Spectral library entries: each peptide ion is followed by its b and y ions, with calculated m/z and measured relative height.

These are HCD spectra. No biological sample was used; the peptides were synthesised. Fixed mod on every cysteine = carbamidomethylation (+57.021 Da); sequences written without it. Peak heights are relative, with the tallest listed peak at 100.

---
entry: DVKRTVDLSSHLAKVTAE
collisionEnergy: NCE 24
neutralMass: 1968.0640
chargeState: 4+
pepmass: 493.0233
peakList:
  - mz: 148.060
    intensity: 28
    ion: "y1"
  - mz: 215.103
    intensity: 6
    ion: "b2"
  - mz: 219.098
    intensity: 9
    ion: "y2"
  - mz: 350.211
    intensity: 5
    ion: "b6++"
  - mz: 366.219
    intensity: 11
    ion: "y7++"
  - mz: 407.725
    intensity: 8
    ion: "b7++"
  - mz: 413.554
    intensity: 34
    ion: "b11+++"
  - mz: 434.748
    intensity: 3
    ion: "y8++"
  - mz: 451.249
    intensity: 20
    ion: "b12+++"
  - mz: 464.267
    intensity: 100
    ion: "b8++"
  - mz: 474.928
    intensity: 5
    ion: "b13+++"
  - mz: 478.264
    intensity: 5
    ion: "y9++"
  - mz: 517.626
    intensity: 3
    ion: "b14+++"
  - mz: 521.780
    intensity: 2
    ion: "y10++"
  - mz: 542.965
    intensity: 5
    ion: "y15+++"
  - mz: 547.309
    intensity: 6
    ion: "y5"
  - mz: 550.649
    intensity: 6
    ion: "b15+++"
  - mz: 551.299
    intensity: 6
    ion: "b10++"
  - mz: 578.322
    intensity: 11
    ion: "y11++"
  - mz: 584.332
    intensity: 8
    ion: "b16+++"
  - mz: 585.664
    intensity: 43
    ion: "y16+++"
  - mz: 600.346
    intensity: 2
    ion: "b5"
  - mz: 608.011
    intensity: 29
    ion: "b17+++"
  - mz: 618.346
    intensity: 23
    ion: "y6"
  - mz: 618.686
    intensity: 2
    ion: "y17+++"
  - mz: 619.828
    intensity: 26
    ion: "b11++"
  - mz: 635.836
    intensity: 8
    ion: "y12++"
  - mz: 711.889
    intensity: 3
    ion: "b13++"
  - mz: 731.430
    intensity: 9
    ion: "y7"
  - mz: 775.936
    intensity: 2
    ion: "b14++"

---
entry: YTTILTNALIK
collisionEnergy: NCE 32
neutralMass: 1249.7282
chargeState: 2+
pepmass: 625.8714
peakList:
  - mz: 147.113
    intensity: 9
    ion: "y1"
  - mz: 260.197
    intensity: 10
    ion: "y2"
  - mz: 265.118
    intensity: 21
    ion: "b2"
  - mz: 366.166
    intensity: 7
    ion: "b3"
  - mz: 373.281
    intensity: 6
    ion: "y3"
  - mz: 386.750
    intensity: 2
    ion: "y7++"
  - mz: 443.292
    intensity: 1
    ion: "y8++"
  - mz: 444.318
    intensity: 6
    ion: "y4"
  - mz: 479.250
    intensity: 3
    ion: "b4"
  - mz: 558.361
    intensity: 11
    ion: "y5"
  - mz: 659.409
    intensity: 55
    ion: "y6"
  - mz: 772.493
    intensity: 100
    ion: "y7"
  - mz: 885.577
    intensity: 36
    ion: "y8"
  - mz: 986.624
    intensity: 65
    ion: "y9"
  - mz: 1087.672
    intensity: 13
    ion: "y10"

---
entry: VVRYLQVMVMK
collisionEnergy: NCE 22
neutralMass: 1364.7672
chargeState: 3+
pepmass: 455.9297
peakList:
  - mz: 147.113
    intensity: 13
    ion: "y1"
  - mz: 199.144
    intensity: 8
    ion: "b2"
  - mz: 254.635
    intensity: 7
    ion: "y4++"
  - mz: 278.153
    intensity: 13
    ion: "y2"
  - mz: 304.169
    intensity: 8
    ion: "y5++"
  - mz: 316.200
    intensity: 7
    ion: "b5++"
  - mz: 377.222
    intensity: 14
    ion: "y3"
  - mz: 380.229
    intensity: 24
    ion: "b6++"
  - mz: 429.763
    intensity: 8
    ion: "b7++"
  - mz: 508.262
    intensity: 41
    ion: "y4"
  - mz: 518.309
    intensity: 3
    ion: "b4"
  - mz: 584.323
    intensity: 59
    ion: "y9++"
  - mz: 607.331
    intensity: 49
    ion: "y5"
  - mz: 610.338
    intensity: 100
    ion: "b10++"
  - mz: 631.393
    intensity: 18
    ion: "b5"
  - mz: 633.857
    intensity: 45
    ion: "y10++"
  - mz: 735.389
    intensity: 14
    ion: "y6"
  - mz: 759.451
    intensity: 27
    ion: "b6"
  - mz: 858.520
    intensity: 10
    ion: "b7"

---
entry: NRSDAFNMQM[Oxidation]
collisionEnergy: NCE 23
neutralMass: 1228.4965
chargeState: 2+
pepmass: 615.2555
peakList:
  - mz: 166.053
    intensity: 100
    ion: "y1"
  - mz: 271.151
    intensity: 7
    ion: "b2"
  - mz: 294.112
    intensity: 46
    ion: "y2"
  - mz: 358.183
    intensity: 3
    ion: "b3"
  - mz: 403.183
    intensity: 9
    ion: "b7++"
  - mz: 425.152
    intensity: 29
    ion: "y3"
  - mz: 468.703
    intensity: 21
    ion: "b8++"
  - mz: 473.210
    intensity: 9
    ion: "b4"
  - mz: 532.733
    intensity: 11
    ion: "b9++"
  - mz: 539.195
    intensity: 20
    ion: "y4"
  - mz: 544.247
    intensity: 28
    ion: "b5"
  - mz: 686.264
    intensity: 10
    ion: "y5"
  - mz: 691.316
    intensity: 50
    ion: "b6"
  - mz: 757.301
    intensity: 4
    ion: "y6"
  - mz: 805.359
    intensity: 75
    ion: "b7"
  - mz: 936.399
    intensity: 95
    ion: "b8"
  - mz: 959.360
    intensity: 3
    ion: "y8"
  - mz: 1064.458
    intensity: 96
    ion: "b9"

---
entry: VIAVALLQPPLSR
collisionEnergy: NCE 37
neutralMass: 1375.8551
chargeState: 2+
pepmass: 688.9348
peakList:
  - mz: 175.119
    intensity: 9
    ion: "y1"
  - mz: 213.160
    intensity: 46
    ion: "b2"
  - mz: 262.151
    intensity: 3
    ion: "y2"
  - mz: 284.197
    intensity: 60
    ion: "b3"
  - mz: 383.265
    intensity: 7
    ion: "b4"
  - mz: 454.302
    intensity: 13
    ion: "b5"
  - mz: 472.288
    intensity: 7
    ion: "y4"
  - mz: 567.386
    intensity: 6
    ion: "b6"
  - mz: 569.341
    intensity: 100
    ion: "y5"
  - mz: 697.399
    intensity: 29
    ion: "y6"
  - mz: 810.483
    intensity: 35
    ion: "y7"
  - mz: 923.567
    intensity: 28
    ion: "y8"
  - mz: 994.604
    intensity: 46
    ion: "y9"
  - mz: 1093.673
    intensity: 12
    ion: "y10"
  - mz: 1164.710
    intensity: 24
    ion: "y11"

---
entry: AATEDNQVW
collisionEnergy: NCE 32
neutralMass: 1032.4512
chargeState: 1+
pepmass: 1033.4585
peakList:
  - mz: 143.081
    intensity: 10
    ion: "b2"
  - mz: 205.097
    intensity: 27
    ion: "y1"
  - mz: 244.129
    intensity: 35
    ion: "b3"
  - mz: 304.166
    intensity: 12
    ion: "y2"
  - mz: 373.172
    intensity: 23
    ion: "b4"
  - mz: 488.199
    intensity: 49
    ion: "b5"
  - mz: 602.242
    intensity: 72
    ion: "b6"
  - mz: 730.300
    intensity: 100
    ion: "b7"
  - mz: 829.369
    intensity: 21
    ion: "b8"

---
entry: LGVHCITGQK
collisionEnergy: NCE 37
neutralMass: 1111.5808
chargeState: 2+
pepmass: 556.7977
peakList:
  - mz: 147.113
    intensity: 56
    ion: "y1"
  - mz: 171.113
    intensity: 22
    ion: "b2"
  - mz: 270.181
    intensity: 2
    ion: "b3"
  - mz: 275.171
    intensity: 7
    ion: "y2"
  - mz: 332.193
    intensity: 28
    ion: "y3"
  - mz: 391.205
    intensity: 4
    ion: "b7++"
  - mz: 407.240
    intensity: 29
    ion: "b4"
  - mz: 419.716
    intensity: 3
    ion: "b8++"
  - mz: 422.211
    intensity: 100
    ion: "y7++"
  - mz: 433.241
    intensity: 37
    ion: "y4"
  - mz: 471.745
    intensity: 7
    ion: "y8++"
  - mz: 500.256
    intensity: 27
    ion: "y9++"
  - mz: 546.325
    intensity: 29
    ion: "y5"
  - mz: 567.271
    intensity: 43
    ion: "b5"
  - mz: 680.355
    intensity: 21
    ion: "b6"
  - mz: 706.355
    intensity: 90
    ion: "y6"
  - mz: 781.403
    intensity: 7
    ion: "b7"
  - mz: 838.424
    intensity: 13
    ion: "b8"
  - mz: 843.414
    intensity: 50
    ion: "y7"
  - mz: 942.483
    intensity: 4
    ion: "y8"
  - mz: 966.483
    intensity: 4
    ion: "b9"
  - mz: 999.504
    intensity: 8
    ion: "y9"

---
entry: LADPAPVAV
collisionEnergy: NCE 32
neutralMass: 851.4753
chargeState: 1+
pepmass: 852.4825
peakList:
  - mz: 185.128
    intensity: 3
    ion: "b2"
  - mz: 189.123
    intensity: 6
    ion: "y2"
  - mz: 288.192
    intensity: 4
    ion: "y3"
  - mz: 300.155
    intensity: 18
    ion: "b3"
  - mz: 385.245
    intensity: 100
    ion: "y4"
  - mz: 397.208
    intensity: 15
    ion: "b4"
  - mz: 456.282
    intensity: 6
    ion: "y5"
  - mz: 468.245
    intensity: 23
    ion: "b5"
  - mz: 553.334
    intensity: 22
    ion: "y6"
  - mz: 565.298
    intensity: 5
    ion: "b6"
  - mz: 664.366
    intensity: 10
    ion: "b7"
  - mz: 668.361
    intensity: 3
    ion: "y7"
  - mz: 735.404
    intensity: 8
    ion: "b8"

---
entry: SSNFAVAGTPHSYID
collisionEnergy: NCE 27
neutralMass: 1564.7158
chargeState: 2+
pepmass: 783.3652
peakList:
  - mz: 247.129
    intensity: 18
    ion: "y2"
  - mz: 289.114
    intensity: 23
    ion: "b3"
  - mz: 436.183
    intensity: 33
    ion: "b4"
  - mz: 507.220
    intensity: 41
    ion: "b5"
  - mz: 606.288
    intensity: 25
    ion: "b6"
  - mz: 634.283
    intensity: 8
    ion: "y5"
  - mz: 660.304
    intensity: 14
    ion: "b13++"
  - mz: 677.325
    intensity: 8
    ion: "b7"
  - mz: 731.336
    intensity: 54
    ion: "y6"
  - mz: 832.384
    intensity: 11
    ion: "y7"
  - mz: 835.394
    intensity: 11
    ion: "b9"
  - mz: 889.405
    intensity: 55
    ion: "y8"
  - mz: 960.442
    intensity: 100
    ion: "y9"
  - mz: 1059.510
    intensity: 59
    ion: "y10"
  - mz: 1130.548
    intensity: 46
    ion: "y11"
  - mz: 1277.616
    intensity: 7
    ion: "y12"

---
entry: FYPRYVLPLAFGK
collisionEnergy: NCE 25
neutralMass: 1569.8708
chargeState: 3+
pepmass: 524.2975
peakList:
  - mz: 204.134
    intensity: 1
    ion: "y2"
  - mz: 311.139
    intensity: 8
    ion: "b2"
  - mz: 316.692
    intensity: 20
    ion: "y6++"
  - mz: 351.203
    intensity: 2
    ion: "y3"
  - mz: 373.234
    intensity: 1
    ion: "y7++"
  - mz: 413.716
    intensity: 5
    ion: "b6++"
  - mz: 422.240
    intensity: 3
    ion: "y4"
  - mz: 470.258
    intensity: 3
    ion: "b7++"
  - mz: 535.324
    intensity: 3
    ion: "y5"
  - mz: 630.877
    intensity: 100
    ion: "y11++"
  - mz: 632.377
    intensity: 37
    ion: "y6"
  - mz: 712.408
    intensity: 5
    ion: "y12++"
  - mz: 745.461
    intensity: 3
    ion: "y7"
  - mz: 826.425
    intensity: 10
    ion: "b6"
  - mz: 939.509
    intensity: 10
    ion: "b7"

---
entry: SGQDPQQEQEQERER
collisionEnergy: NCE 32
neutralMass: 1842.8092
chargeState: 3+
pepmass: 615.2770
peakList:
  - mz: 145.061
    intensity: 6
    ion: "b2"
  - mz: 175.119
    intensity: 3
    ion: "y1"
  - mz: 273.119
    intensity: 4
    ion: "b3"
  - mz: 388.146
    intensity: 6
    ion: "b4"
  - mz: 487.736
    intensity: 2
    ion: "y7++"
  - mz: 552.257
    intensity: 6
    ion: "y8++"
  - mz: 616.287
    intensity: 7
    ion: "y9++"
  - mz: 680.316
    intensity: 5
    ion: "y10++"
  - mz: 728.842
    intensity: 100
    ion: "y11++"
  - mz: 786.356
    intensity: 25
    ion: "y12++"
  - mz: 850.385
    intensity: 5
    ion: "y13++"
  - mz: 878.896
    intensity: 2
    ion: "y14++"

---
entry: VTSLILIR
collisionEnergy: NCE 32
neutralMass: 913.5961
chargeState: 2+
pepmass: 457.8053
peakList:
  - mz: 175.119
    intensity: 24
    ion: "y1"
  - mz: 201.123
    intensity: 28
    ion: "b2"
  - mz: 288.155
    intensity: 2
    ion: "b3"
  - mz: 288.203
    intensity: 7
    ion: "y2"
  - mz: 401.239
    intensity: 1
    ion: "b4"
  - mz: 401.287
    intensity: 28
    ion: "y3"
  - mz: 514.371
    intensity: 75
    ion: "y4"
  - mz: 627.455
    intensity: 20
    ion: "y5"
  - mz: 714.487
    intensity: 100
    ion: "y6"
  - mz: 815.535
    intensity: 44
    ion: "y7"

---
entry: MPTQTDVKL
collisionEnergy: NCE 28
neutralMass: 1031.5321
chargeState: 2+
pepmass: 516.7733
peakList:
  - mz: 132.102
    intensity: 6
    ion: "y1"
  - mz: 229.101
    intensity: 9
    ion: "b2"
  - mz: 260.197
    intensity: 21
    ion: "y2"
  - mz: 330.148
    intensity: 7
    ion: "b3"
  - mz: 359.265
    intensity: 35
    ion: "y3"
  - mz: 402.727
    intensity: 4
    ion: "y7++"
  - mz: 451.253
    intensity: 100
    ion: "y8++"
  - mz: 458.207
    intensity: 6
    ion: "b4"
  - mz: 474.292
    intensity: 3
    ion: "y4"
  - mz: 559.254
    intensity: 3
    ion: "b5"
  - mz: 575.340
    intensity: 13
    ion: "y5"
  - mz: 674.281
    intensity: 40
    ion: "b6"
  - mz: 703.398
    intensity: 10
    ion: "y6"
  - mz: 773.350
    intensity: 21
    ion: "b7"
  - mz: 804.446
    intensity: 32
    ion: "y7"
  - mz: 901.499
    intensity: 47
    ion: "y8"

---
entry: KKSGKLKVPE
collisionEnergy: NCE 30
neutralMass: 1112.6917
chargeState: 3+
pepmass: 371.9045
peakList:
  - mz: 129.102
    intensity: 58
    ion: "b2++"
  - mz: 148.060
    intensity: 18
    ion: "y1"
  - mz: 245.113
    intensity: 100
    ion: "y2"
  - mz: 257.197
    intensity: 2
    ion: "b2"
  - mz: 344.182
    intensity: 5
    ion: "y3"
  - mz: 385.766
    intensity: 3
    ion: "b7++"
  - mz: 401.251
    intensity: 17
    ion: "b4"
  - mz: 429.258
    intensity: 5
    ion: "y8++"
  - mz: 435.300
    intensity: 12
    ion: "b8++"
  - mz: 472.277
    intensity: 7
    ion: "y4"
  - mz: 483.827
    intensity: 3
    ion: "b9++"
  - mz: 493.306
    intensity: 11
    ion: "y9++"
  - mz: 529.346
    intensity: 3
    ion: "b5"
  - mz: 585.361
    intensity: 4
    ion: "y5"
  - mz: 642.430
    intensity: 8
    ion: "b6"
  - mz: 770.525
    intensity: 2
    ion: "b7"